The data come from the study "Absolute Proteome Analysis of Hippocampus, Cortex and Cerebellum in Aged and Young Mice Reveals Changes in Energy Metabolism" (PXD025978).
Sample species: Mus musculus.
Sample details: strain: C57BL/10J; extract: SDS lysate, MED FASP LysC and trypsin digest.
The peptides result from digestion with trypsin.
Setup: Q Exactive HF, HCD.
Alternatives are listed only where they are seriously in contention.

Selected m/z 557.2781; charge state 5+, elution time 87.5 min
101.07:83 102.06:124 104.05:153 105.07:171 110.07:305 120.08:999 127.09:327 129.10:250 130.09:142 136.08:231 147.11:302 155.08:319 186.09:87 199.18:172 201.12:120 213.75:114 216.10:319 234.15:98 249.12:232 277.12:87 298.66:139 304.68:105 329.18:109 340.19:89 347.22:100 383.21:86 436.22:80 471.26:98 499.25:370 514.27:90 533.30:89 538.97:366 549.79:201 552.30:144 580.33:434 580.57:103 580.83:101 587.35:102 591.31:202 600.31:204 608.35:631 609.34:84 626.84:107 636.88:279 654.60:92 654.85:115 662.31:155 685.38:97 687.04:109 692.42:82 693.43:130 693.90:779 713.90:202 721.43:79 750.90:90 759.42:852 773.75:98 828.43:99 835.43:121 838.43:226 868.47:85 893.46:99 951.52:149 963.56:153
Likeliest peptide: SYHEIGRAIATLM[+15.9949]SDEVFHDIAYK (confidence 0.90)
Elemental formula: C124H188N32O39S
Precursor error: +3.9 ppm
Protein: Electrogenic sodium bicarbonate cotransporter 1 (Slc4a4, O88343)
Species: Mus musculus
Neutral mass: 2781.354 Da
Peak assignments: 120.08: immonium F, 110.07: immonium H, 147.11: y1, 129.10: y1-18, 136.08: immonium Y, 600.31: b11^2, 591.31: y5-18, 549.79: b10^2, 662.31: y11^2, 104.05: immonium M, 130.09: y1-17, 102.06: immonium E, 893.46: y7, 514.27: b9^2